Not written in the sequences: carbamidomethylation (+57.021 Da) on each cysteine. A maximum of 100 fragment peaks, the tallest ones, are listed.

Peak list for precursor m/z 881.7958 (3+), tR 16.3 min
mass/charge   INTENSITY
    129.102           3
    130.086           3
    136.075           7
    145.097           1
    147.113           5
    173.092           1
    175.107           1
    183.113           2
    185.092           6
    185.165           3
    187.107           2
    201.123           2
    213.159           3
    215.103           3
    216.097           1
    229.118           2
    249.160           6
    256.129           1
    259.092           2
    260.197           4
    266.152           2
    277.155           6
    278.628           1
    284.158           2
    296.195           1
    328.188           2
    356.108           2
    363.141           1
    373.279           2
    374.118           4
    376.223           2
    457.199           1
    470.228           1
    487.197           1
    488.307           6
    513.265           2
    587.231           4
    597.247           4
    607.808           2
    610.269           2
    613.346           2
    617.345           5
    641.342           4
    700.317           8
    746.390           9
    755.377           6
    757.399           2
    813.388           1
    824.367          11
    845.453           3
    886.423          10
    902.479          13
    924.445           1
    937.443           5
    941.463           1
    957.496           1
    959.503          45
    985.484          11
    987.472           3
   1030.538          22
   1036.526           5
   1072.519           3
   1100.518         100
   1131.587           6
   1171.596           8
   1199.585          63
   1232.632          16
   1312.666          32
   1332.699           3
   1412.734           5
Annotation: y1-H2O = 129.102; y1-NH3 = 130.086; Imm-Y = 136.075; int TA-CO = 145.097; y1 = 147.113; int TA = 173.092; int VT-H2O = 183.113; int LV-CO = 185.165; int VD-CO = 187.107; int VT = 201.123; int LV = 213.159; int VD = 215.103; int VE = 229.118; a2 = 249.160; int EE = 259.092; y2 = 260.197; b2 = 277.155; int DVL = 328.188; int EED-H2O = 356.108; y3 = 373.279; int EED = 374.118; b3 = 376.223; y4 = 488.307; a5 = 613.346; y5 = 617.345; b5 = 641.342; y6 = 746.390; b6 = 755.377; y7 = 845.453; b7 = 886.423; y8 = 902.479; a8 = 957.496; y9 = 959.503; b8 = 985.484; y10 = 1030.538; a9 = 1072.519; b9 = 1100.518; y11 = 1131.587; a10 = 1171.596; b10 = 1199.585; y12 = 1232.632; b11 = 1312.666
Match: YLVQHNMVDVLVTTAGGVEEDLIK
How sure: 99%
Error: +1.1 ppm
Bonds covered: 21 of 23
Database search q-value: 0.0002
Precursor neutral mass: 2642.366 Da

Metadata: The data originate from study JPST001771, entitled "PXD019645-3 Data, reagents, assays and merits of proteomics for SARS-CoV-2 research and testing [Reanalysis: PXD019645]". Conditions of this sample: material: cells. Proteins were proteolysed with trypsin. The peptides were measured on Orbitrap Fusion Lumos.